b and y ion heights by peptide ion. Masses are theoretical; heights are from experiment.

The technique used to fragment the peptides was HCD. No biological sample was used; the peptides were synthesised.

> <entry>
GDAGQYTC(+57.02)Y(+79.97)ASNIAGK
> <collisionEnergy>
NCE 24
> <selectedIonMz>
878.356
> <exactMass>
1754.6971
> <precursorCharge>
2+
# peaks
[147.113 60] <y(1)> / [204.134 350] <y(2)> / [244.093 80] <b(3)> / [275.171 540] <y(3)> / [301.114 90] <b(4)> / [388.255 150] <y(4)> / [429.173 280] <b(5)> / [502.298 80] <y(5)> / [532.218 30] <y(9)²⁺> / [582.741 40] <y(10)²⁺> /
[589.330 200] <y(6)> / [592.236 300] <b(6)> / [660.367 200] <y(7)> / [664.273 120] <y(11)²⁺> / [693.284 90] <b(7)> / [728.302 120] <y(12)²⁺> / [756.813 250] <y(13)²⁺> / [792.332 230] <y(14)²⁺> / [849.845 30] <y(15)²⁺> / [853.315 40] <b(8)> /
[903.397 200] <y(8)> / [1063.428 410] <y(9)> / [1096.344 50] <b(9)> / [1164.475 1000] <y(10)> / [1167.381 60] <b(10)> / [1254.413 10] <b(11)> / [1327.539 650] <y(11)> / [1368.456 40] <b(12)> / [1481.540 110] <b(13)> / [1512.619 20] <y(13)> /
[1552.577 60] <b(14)>

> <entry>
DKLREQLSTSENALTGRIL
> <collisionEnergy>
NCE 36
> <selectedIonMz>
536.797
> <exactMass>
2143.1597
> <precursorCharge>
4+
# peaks
[132.102 70] <y(1)> / [244.129 30] <b(2)> / [245.186 20] <y(2)> / [280.182 90] <y(5)²⁺> / [336.724 40] <y(6)²⁺> / [385.711 10] <b(6)²⁺> / [401.287 20] <y(3)> / [429.264 10] <y(8)²⁺> / [442.253 40] <b(7)²⁺> / [458.309 380] <y(4)> /
[485.769 40] <b(8)²⁺> / [491.583 30] <b(13)³⁺> / [536.293 70] <b(9)²⁺> / [537.301 70] <y(10)²⁺> / [559.356 1000] <y(5)> / [579.809 90] <b(10)²⁺> / [644.331 150] <b(11)²⁺> / [672.440 180] <y(6)> / [701.352 210] <b(12)²⁺> / [736.871 120] <b(13)²⁺> /
[743.477 30] <y(7)> / [770.416 20] <b(6)> / [883.500 30] <b(7)> / [970.532 20] <b(8)>

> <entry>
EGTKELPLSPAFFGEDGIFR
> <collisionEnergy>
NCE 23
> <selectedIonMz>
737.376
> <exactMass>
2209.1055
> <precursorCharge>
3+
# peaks
[175.119 30] <y(1)> / [322.187 70] <y(2)> / [378.200 40] <b(7)²⁺> / [434.742 20] <b(8)²⁺> / [470.730 110] <y(8)²⁺> / [478.258 100] <b(9)²⁺> / [492.293 90] <y(4)> / [526.785 80] <b(10)²⁺> / [544.264 130] <y(9)²⁺> / [545.257 40] <b(5)> /
[562.303 300] <b(11)²⁺> / [607.320 110] <y(5)> / [628.309 1000] <y(11)²⁺> / [635.838 250] <b(12)²⁺> / [658.341 190] <b(6)> / [671.825 180] <y(12)²⁺> / [709.372 150] <b(13)²⁺> / [736.362 120] <y(6)> / [737.882 190] <b(14)²⁺> / [776.893 80] <y(14)²⁺> /
[793.384 730] <y(7)> / [802.404 30] <b(15)²⁺> / [859.917 30] <b(16)²⁺> / [868.477 160] <b(8)> / [940.452 480] <y(8)> / [944.970 10] <b(18)²⁺> / [955.509 530] <b(9)> / [1087.521 230] <y(9)> / [1123.599 150] <b(11)> / [1158.558 70] <y(10)> /
[1255.611 130] <y(11)> / [1270.668 60] <b(12)> / [1342.643 20] <y(12)>

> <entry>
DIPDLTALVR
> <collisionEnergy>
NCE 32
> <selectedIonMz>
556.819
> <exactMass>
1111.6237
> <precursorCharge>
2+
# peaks
[175.119 90] <y(1)> / [229.118 70] <b(2)> / [274.187 20] <y(2)> / [326.171 110] <b(3)> / [387.271 50] <y(3)> / [441.198 10] <b(4)> / [442.764 1000] <y(8)²⁺> / [458.309 140] <y(4)> / [559.356 360] <y(5)> / [672.440 350] <y(6)> /
[787.467 360] <y(7)> / [884.520 590] <y(8)>

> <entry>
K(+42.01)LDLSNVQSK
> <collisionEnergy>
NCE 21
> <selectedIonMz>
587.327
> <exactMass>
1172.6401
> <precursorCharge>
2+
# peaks
[147.113 30] <y(1)> / [234.145 120] <y(2)> / [284.197 400] <b(2)> / [362.203 100] <y(3)> / [399.224 230] <b(3)> / [461.272 40] <y(4)> / [512.308 90] <b(4)> / [575.315 80] <y(5)> / [599.340 40] <b(5)> / [662.347 300] <y(6)> /
[775.431 180] <y(7)> / [812.451 80] <b(7)> / [890.458 1000] <y(8)> / [940.510 60] <b(8)> / [1003.542 110] <y(9)> / [1027.542 10] <b(9)>

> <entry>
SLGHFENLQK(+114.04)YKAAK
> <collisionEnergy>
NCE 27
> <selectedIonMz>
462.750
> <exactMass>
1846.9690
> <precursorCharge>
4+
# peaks
[147.113 110] <y(1)> / [201.123 160] <b(2)> / [218.150 50] <y(2)> / [289.187 40] <y(3)> / [355.213 30] <y(8)³⁺> / [393.182 40] <b(7)²⁺> / [395.204 20] <b(4)> / [411.745 80] <y(6)²⁺> / [475.775 80] <y(7)²⁺> / [530.951 140] <y(12)³⁺> /
[532.317 90] <y(8)²⁺> / [544.283 240] <b(13)³⁺> / [549.958 1000] <y(13)³⁺> / [580.345 120] <y(5)> / [587.653 210] <y(14)³⁺> / [589.338 80] <y(9)²⁺> / [653.859 50] <y(10)²⁺> / [671.315 30] <b(6)> / [727.394 290] <y(11)²⁺> / [785.358 80] <b(7)> /
[822.483 50] <y(6)> / [950.542 20] <y(7)>

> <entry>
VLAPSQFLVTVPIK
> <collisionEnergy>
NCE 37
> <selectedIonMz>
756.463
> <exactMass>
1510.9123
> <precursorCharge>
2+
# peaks
[147.113 260] <y(1)> / [213.160 870] <b(2)> / [260.197 90] <y(2)> / [284.197 80] <b(3)> / [357.250 1000] <y(3)> / [456.318 110] <y(4)> / [557.366 170] <y(5)> / [614.869 110] <y(11)²⁺> / [656.434 190] <y(6)> / [743.409 10] <b(7)> /
[769.518 190] <y(7)> / [916.587 200] <y(8)> / [1044.645 110] <y(9)> / [1131.677 160] <y(10)> / [1228.730 110] <y(11)> / [1299.767 40] <y(12)>

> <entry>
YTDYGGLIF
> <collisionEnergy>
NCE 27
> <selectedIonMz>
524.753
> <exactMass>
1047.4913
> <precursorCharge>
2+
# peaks
[166.086 1000] <y(1)> / [265.118 110] <b(2)> / [279.170 20] <y(2)> / [506.297 150] <y(5)> / [543.209 120] <b(4)> / [784.388 390] <y(7)> / [883.420 350] <b(8)> / [885.435 300] <y(8)>

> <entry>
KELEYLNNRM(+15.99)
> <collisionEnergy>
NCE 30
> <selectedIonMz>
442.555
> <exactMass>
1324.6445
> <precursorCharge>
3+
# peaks
[166.053 80] <y(1)> / [258.145 60] <b(2)> / [275.624 30] <y(4)²⁺> / [322.154 50] <y(2)> / [332.171 50] <b(5)²⁺> / [371.229 70] <b(3)> / [436.197 240] <y(3)> / [500.271 310] <b(4)> / [550.240 1000] <y(4)> / [663.335 810] <b(5)> /
[776.419 60] <b(6)> / [826.388 10] <y(6)>

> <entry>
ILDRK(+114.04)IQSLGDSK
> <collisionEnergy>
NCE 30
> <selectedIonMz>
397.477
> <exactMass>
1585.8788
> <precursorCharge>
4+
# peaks
[147.113 200] <y(1)> / [175.090 20] <y(3)²⁺> / [203.600 10] <y(4)²⁺> / [227.175 100] <b(2)> / [234.145 1000] <y(2)> / [260.142 10] <y(5)²⁺> / [349.172 110] <y(3)> / [370.724 50] <b(5)²⁺> / [406.193 900] <y(4)> / [491.296 20] <b(7)²⁺> /
[491.939 30] <y(12)³⁺> / [498.303 30] <b(4)> / [519.277 170] <y(5)> / [534.812 30] <b(8)²⁺> / [606.309 290] <y(6)> / [623.349 30] <y(10)²⁺> / [680.863 70] <y(11)²⁺> / [734.368 50] <y(7)> / [740.441 80] <b(5)> / [853.525 40] <b(6)>

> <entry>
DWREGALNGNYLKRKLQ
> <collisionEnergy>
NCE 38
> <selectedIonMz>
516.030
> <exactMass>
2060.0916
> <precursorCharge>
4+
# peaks
[147.076 550] <y(1)> / [260.160 110] <y(2)> / [302.114 50] <b(2)> / [358.162 40] <b(6)²⁺> / [388.255 60] <y(3)> / [393.271 80] <y(6)²⁺> / [458.215 90] <b(3)> / [474.803 200] <y(7)²⁺> / [531.825 160] <y(8)²⁺> / [544.357 200] <y(4)> /
[560.335 610] <y(9)²⁺> / [587.336 180] <y(15)³⁺> / [617.357 920] <y(10)²⁺> / [644.279 300] <b(5)> / [672.452 330] <y(5)> / [673.899 170] <y(11)²⁺> / [709.417 50] <y(12)²⁺> / [715.316 1000] <b(6)> / [785.536 260] <y(6)> / [828.400 140] <b(7)> /
[948.599 160] <y(7)> / [1062.642 50] <y(8)>

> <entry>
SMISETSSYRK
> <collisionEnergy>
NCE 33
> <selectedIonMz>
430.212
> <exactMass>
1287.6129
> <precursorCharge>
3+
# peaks
[147.113 270] <y(1)> / [219.080 480] <b(2)> / [277.158 40] <y(4)²⁺> / [303.214 70] <y(2)> / [320.674 70] <y(5)²⁺> / [332.164 40] <b(3)> / [371.198 330] <y(6)²⁺> / [435.719 140] <y(7)²⁺> / [466.277 160] <y(3)> / [479.235 770] <y(8)²⁺> /
[535.777 320] <y(9)²⁺> / [553.309 430] <y(4)> / [601.298 20] <y(10)²⁺> / [640.341 740] <y(5)> / [741.389 1000] <y(6)> / [870.432 470] <y(7)> / [957.464 900] <y(8)> / [1070.548 10] <y(9)>

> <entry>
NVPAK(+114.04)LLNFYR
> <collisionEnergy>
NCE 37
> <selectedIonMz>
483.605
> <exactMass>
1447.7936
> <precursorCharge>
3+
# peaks
[175.119 420] <y(1)> / [214.119 180] <b(2)> / [338.182 300] <y(2)> / [485.251 350] <y(3)> / [534.303 80] <y(7)²⁺> / [599.294 840] <y(4)> / [618.348 150] <y(9)²⁺> / [712.378 790] <y(5)> / [825.462 1000] <y(6)> / [1067.600 450] <y(7)> /
[1138.637 520] <y(8)>